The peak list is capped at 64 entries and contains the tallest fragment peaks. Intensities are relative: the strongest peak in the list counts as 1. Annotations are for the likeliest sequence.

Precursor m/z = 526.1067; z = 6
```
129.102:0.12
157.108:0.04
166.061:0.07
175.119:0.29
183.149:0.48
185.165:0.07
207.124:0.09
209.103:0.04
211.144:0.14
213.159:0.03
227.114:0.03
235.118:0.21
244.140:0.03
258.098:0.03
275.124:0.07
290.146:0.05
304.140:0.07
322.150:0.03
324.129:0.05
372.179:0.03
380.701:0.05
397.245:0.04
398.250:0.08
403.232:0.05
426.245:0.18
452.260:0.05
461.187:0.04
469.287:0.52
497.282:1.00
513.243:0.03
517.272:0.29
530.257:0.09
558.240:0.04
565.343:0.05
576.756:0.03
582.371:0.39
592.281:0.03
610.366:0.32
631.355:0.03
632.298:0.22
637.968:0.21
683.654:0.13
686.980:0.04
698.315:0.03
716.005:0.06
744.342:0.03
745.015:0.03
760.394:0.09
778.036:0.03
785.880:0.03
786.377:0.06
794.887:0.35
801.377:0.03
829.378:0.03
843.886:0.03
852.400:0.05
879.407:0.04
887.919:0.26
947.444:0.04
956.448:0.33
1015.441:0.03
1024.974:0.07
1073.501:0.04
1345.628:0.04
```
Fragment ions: 175.119 (y1 +R), 290.146 (y2 +D), 403.232 (y3 +I), 517.272 (y4 +N), 632.298 (y5 +D), 760.394 (y6 +K), 380.701 (y6^2), 1345.628 (y12), 794.887 (y14^2 +SR), 530.257 (y14^3), 852.400 (y15^2 +D), 887.919 (y16^2 +A), 592.281 (y16^3), 956.448 (y17^2 +H), 637.968 (y17^3), 1024.974 (y18^2 +H), 683.654 (y18^3), 1073.501 (y19^2 +P), 716.005 (y19^3), 745.015 (y20^3 +S), 778.036 (y21^3 +V), 426.245 (b4), 497.282 (b5 +A), 610.366 (b6 +I), 157.108 (y1-H2O), 785.880 (y14-H2O^2), 786.377 (y14-NH3^2), 843.886 (y15-NH3^2), 879.407 (y16-NH3^2), 947.444 (y17-H2O^2), 398.250 (a4), 469.287 (a5), 582.371 (a6), 183.149 (int. IP-CO), 185.165 (int. IV-CO), 207.124 (int. PH-CO), 209.103 (int. HA), 211.144 (int. IP), 213.159 (int. IV), 235.118 (int. PH), 244.140 (int. SR), 275.124 (int. HH), 304.140 (int. SPH-H2O), 322.150 (int. SPH), 324.129 (int. HAD), 372.179 (int. PHH), 397.245 (int. PIVS), 461.187 (int. HHAD), 558.240 (int. PHHAD), 631.355 (int. PIVSPH)
Best match: RPTAAIPIVSPHHADSRPANSSEKDNIDR
Probability correct: 0.99
Modified residues: none; Formula: C132H215N45O45; Monoisotopic mass: 3150.5919 Da; Precursor error: +1.5 ppm; Matched intensity: 92%; Precursor neutral mass: 3150.597 Da; Order taken from the database: R1-A4, P7-I8, S16-R17, P18-E23

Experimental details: Proteins were proteolysed with trypsin. The measurements were made on Orbitrap Fusion.